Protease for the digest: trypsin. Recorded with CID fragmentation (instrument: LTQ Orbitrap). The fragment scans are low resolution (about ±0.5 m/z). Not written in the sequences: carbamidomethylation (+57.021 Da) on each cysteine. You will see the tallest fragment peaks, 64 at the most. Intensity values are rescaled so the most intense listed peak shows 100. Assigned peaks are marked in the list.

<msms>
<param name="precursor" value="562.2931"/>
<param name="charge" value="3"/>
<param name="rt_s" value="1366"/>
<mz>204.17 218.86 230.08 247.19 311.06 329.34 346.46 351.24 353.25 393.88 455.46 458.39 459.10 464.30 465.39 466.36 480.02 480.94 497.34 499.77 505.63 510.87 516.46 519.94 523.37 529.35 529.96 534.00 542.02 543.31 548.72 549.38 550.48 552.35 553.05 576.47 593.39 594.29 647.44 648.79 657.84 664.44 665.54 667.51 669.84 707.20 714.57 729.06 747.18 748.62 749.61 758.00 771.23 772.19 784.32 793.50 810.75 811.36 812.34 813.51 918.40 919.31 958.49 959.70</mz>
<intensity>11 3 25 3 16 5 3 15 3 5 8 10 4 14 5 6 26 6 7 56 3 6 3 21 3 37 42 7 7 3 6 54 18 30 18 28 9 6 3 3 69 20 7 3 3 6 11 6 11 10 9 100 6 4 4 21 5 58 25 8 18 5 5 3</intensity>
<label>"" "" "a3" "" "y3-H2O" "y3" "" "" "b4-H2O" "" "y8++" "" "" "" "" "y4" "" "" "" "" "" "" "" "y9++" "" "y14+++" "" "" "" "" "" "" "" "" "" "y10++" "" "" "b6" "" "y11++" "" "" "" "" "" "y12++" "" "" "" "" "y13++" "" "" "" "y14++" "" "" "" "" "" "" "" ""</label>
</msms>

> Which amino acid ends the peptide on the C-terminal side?
R, arginine.

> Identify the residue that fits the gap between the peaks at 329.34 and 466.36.
Spacing 137.02 -> histidine (H), residue mass 137.06.

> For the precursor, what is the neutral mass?
1683.857 Da, found by subtracting 1.00728 from the m/z and multiplying the difference by 3.

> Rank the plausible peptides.
VASLYLEENTVHPGR (prob. 99%)

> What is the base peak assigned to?
Ion y13++ is the peak at m/z 758.00: the last 13 residues (SLYLEENTVHPGR), charge 2+.

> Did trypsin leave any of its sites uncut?
Count: 0.